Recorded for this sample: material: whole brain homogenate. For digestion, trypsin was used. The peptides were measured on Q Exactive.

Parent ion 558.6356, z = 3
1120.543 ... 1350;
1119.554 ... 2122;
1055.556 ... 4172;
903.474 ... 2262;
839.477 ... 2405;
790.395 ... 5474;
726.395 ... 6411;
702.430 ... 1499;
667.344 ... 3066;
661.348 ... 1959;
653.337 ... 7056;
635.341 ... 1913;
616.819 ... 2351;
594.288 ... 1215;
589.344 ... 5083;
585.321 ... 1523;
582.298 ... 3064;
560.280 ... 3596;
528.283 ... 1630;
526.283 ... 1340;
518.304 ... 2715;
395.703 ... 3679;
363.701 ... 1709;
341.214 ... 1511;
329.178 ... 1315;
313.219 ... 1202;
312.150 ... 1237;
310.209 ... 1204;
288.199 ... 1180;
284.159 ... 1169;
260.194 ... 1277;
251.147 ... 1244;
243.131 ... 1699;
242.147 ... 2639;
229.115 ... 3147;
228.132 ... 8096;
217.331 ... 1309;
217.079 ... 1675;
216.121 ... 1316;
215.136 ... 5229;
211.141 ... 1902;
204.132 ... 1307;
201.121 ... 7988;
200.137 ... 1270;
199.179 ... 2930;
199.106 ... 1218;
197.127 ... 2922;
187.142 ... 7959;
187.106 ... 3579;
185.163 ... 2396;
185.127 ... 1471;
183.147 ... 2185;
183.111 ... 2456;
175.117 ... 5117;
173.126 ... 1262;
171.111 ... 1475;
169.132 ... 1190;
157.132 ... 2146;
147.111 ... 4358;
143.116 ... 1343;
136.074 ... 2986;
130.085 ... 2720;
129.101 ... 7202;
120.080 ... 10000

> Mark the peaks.
175.12 [y1+], 288.20 [y2+], 582.30 [y4+], 653.34 [y5+], 790.40 [y6+], 395.70 [y6++], 903.47 [y7+], 1119.55 [y9+], 560.28 [y9++], 616.82 [y10++], 667.34 [y11++], 228.13 [b3+], 341.21 [b4+], 518.30 [y4-CH4SO+], 589.34 [y5-CH4SO+], 726.40 [y6-CH4SO+], 363.70 [y6-CH4SO++], 839.48 [y7-CH4SO+], 1055.56 [y9-CH4SO+], 528.28 [y9-CH4SO++], 635.34 [y11-CH4SO++], 200.14 [a3+], 313.22 [a4+], 120.08 [immonium F]

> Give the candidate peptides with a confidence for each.
GGLLTLSELHAFM[+15.9949]LR
Posterior probability: 90%

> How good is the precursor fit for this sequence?
The m/z calculates to 558.6396, so the error is -7.2 ppm.

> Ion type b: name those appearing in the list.
b3 and b4.

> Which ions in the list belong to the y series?
y1, y2, y4, y5, y6, y7, y9, y10 and y11.